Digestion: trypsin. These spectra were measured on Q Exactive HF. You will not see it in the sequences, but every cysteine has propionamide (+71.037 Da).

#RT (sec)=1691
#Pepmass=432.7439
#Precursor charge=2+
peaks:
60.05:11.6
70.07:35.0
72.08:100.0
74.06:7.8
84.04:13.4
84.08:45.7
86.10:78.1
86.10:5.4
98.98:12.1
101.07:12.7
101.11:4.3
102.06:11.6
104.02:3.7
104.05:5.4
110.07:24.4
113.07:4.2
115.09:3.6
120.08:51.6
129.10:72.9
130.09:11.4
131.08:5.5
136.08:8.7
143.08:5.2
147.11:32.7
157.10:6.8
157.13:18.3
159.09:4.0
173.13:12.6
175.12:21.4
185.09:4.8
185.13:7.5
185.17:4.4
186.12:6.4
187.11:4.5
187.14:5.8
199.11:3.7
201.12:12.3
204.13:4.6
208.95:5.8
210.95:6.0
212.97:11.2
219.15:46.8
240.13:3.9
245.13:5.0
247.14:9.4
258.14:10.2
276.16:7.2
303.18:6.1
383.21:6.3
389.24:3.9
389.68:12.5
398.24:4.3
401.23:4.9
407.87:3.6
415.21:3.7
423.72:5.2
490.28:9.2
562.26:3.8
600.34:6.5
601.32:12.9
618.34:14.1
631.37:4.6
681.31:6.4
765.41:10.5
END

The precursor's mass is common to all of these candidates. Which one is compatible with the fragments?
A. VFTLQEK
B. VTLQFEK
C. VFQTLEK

VFQTLEK, choice C.

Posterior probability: 99%
Peak annotations: 72.08 immonium V, 74.06 immonium T, 84.04 immonium E-H2O, 84.08 immonium K-NH3, 86.10 immonium L/I, 101.07 immonium Q, 101.11 immonium K, 102.06 immonium E, 120.08 immonium F, 129.10 y1-H2O, 130.09 y1-NH3, 147.11 y1, 219.15 a2, 247.14 b2, 258.14 y2-H2O, 276.16 y2, 383.21 y6(2+), 389.24 y3, 490.28 y4, 600.34 y5-H2O, 601.32 y5-NH3, 618.34 y5, 765.41 y6